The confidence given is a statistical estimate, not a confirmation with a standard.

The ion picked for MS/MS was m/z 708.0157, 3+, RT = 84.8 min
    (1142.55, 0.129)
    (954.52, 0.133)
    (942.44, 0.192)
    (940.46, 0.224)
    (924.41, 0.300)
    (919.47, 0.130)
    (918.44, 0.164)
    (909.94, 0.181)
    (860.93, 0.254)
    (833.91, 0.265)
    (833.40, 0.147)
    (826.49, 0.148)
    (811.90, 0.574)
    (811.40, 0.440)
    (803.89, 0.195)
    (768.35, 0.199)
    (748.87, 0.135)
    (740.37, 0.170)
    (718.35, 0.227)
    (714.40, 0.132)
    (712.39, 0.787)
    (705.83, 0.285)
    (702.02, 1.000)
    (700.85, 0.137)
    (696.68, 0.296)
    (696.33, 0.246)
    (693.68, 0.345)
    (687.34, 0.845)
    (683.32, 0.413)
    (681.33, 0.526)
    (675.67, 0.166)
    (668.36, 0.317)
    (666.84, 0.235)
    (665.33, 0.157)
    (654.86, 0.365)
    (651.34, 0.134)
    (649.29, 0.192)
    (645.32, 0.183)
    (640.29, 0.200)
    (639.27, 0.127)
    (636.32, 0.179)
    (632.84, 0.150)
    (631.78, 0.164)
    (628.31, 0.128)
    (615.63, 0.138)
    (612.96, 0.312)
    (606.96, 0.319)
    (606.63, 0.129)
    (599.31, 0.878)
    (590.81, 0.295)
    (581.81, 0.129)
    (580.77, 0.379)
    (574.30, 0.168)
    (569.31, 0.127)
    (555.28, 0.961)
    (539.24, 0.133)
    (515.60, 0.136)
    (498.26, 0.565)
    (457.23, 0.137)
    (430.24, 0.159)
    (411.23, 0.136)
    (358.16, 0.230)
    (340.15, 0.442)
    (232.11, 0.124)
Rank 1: no confident match
Neutral mass: 2121.025 Da

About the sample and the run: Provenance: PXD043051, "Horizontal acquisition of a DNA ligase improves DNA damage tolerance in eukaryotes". Origin (species): Adineta vaga. Protease: trypsin. Spectra from timsTOF Pro.